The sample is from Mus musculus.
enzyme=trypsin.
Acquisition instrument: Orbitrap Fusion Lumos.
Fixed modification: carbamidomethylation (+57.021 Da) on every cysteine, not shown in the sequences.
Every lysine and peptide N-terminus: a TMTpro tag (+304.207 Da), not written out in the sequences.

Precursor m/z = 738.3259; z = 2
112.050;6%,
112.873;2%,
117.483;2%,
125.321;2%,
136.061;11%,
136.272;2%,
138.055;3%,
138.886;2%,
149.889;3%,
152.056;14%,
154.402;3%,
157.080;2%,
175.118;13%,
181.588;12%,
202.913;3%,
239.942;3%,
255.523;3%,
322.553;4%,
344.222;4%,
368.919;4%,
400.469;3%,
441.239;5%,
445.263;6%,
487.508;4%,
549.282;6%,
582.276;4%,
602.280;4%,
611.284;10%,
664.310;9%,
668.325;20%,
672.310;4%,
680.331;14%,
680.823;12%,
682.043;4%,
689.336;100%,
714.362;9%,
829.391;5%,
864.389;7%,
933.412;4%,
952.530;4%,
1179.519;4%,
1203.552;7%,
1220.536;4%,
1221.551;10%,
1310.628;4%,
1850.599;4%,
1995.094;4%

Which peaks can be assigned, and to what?
- y1, 175.118
- y4, 445.263
- b2, 549.282
- b9-H3PO4 2+, 602.280
- b3, 664.310
- precursor-H3PO4 2+, 689.336
- y7-H3PO4, 714.362
- y8-H3PO4, 829.391
- b5, 864.389
- b6-H3PO4, 933.412
- b9-H3PO4, 1203.552

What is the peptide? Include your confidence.
EDDAES[+79.9663]GGRR (99%)

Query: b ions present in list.
b2, b3 and b5.